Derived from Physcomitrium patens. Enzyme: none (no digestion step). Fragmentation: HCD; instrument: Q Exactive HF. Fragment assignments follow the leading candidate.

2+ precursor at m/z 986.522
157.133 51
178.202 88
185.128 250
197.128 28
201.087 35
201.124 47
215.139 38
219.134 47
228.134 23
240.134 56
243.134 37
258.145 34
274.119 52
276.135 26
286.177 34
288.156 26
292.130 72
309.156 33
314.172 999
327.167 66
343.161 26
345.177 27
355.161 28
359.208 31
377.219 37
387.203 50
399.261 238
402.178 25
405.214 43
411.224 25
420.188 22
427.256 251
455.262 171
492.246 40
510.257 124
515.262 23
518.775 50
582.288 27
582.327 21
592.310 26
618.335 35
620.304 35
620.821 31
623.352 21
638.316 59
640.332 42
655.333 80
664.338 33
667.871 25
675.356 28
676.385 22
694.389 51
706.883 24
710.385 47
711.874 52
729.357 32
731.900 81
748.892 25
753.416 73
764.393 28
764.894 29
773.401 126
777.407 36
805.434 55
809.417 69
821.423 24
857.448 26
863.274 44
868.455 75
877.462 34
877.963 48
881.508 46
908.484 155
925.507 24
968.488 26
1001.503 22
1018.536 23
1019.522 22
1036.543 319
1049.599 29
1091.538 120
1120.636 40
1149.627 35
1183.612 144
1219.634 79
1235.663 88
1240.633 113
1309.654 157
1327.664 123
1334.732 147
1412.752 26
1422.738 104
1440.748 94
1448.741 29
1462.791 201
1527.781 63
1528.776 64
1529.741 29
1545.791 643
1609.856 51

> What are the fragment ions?
219.134 y2 +LS, 510.257 y5 +FGS, 638.316 y6 +Q, 1091.538 y11, 1219.634 y12 +K, 1448.741 y14 +TQ, 1545.791 y15 +P, 773.401 y15^2+, 185.128 b2 +IA, 314.172 b3 +E, 427.256 b4 +I, 753.416 b7 +PTQ, 881.508 b8 +K, 1049.599 b10 +PA, 1120.636 b11 +A, 1235.663 b12 +D, 618.335 b12^2+, 1334.732 b13 +V, 667.871 b13^2+, 1462.791 b14 +Q, 731.900 b14^2+, 1609.856 b15 +F, 805.434 b15^2+, 877.462 b17^2+ +GS, 201.124 y2-H2O, 288.156 y3-H2O, 345.177 y4-H2O, 492.246 y5-H2O, 620.304 y6-H2O, 1527.781 y15-H2O, 1528.776 y15-NH3, 764.393 y15-H2O^2+, 764.894 y15-NH3^2+, 821.423 y16-NH3^2+, 868.455 b17-H2O^2+, 157.133 a2, 286.177 a3, 399.261 a4, 201.087 int(AE), 215.139 int(EI-CO), 228.134 int(VQ), 240.134 int(PAA), 243.134 int(EI), 258.145 int(GSL), 274.119 int(FGS-H2O), 276.135 int(QF), 292.130 int(FGS), 309.156 int(PTQ-H2O), 327.167 int(PTQ), 343.161 int(DVQ), 355.161 int(PAAD), 405.214 int(FGSL), 411.224 int(AEIP), 420.188 int(QFGS), 455.262 int(PTQK), 582.288 int(PAADVQ), 623.352 int(PTQKPA), 877.963 b17^2+ isotope

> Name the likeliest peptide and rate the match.
* IAEIPTQKPAADVQFGSLS | very strong, 99%

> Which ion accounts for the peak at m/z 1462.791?
At m/z 1462.791: b14, corresponding to the first 14 residues (IAEIPTQKPAADVQ), charge 1+.

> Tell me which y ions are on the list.
y2, y5, y6, y11, y12, y14 and y15.

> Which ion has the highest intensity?
m/z 314.172 is assigned as b3, that is, the first 3 residues (IAE), charge 1+.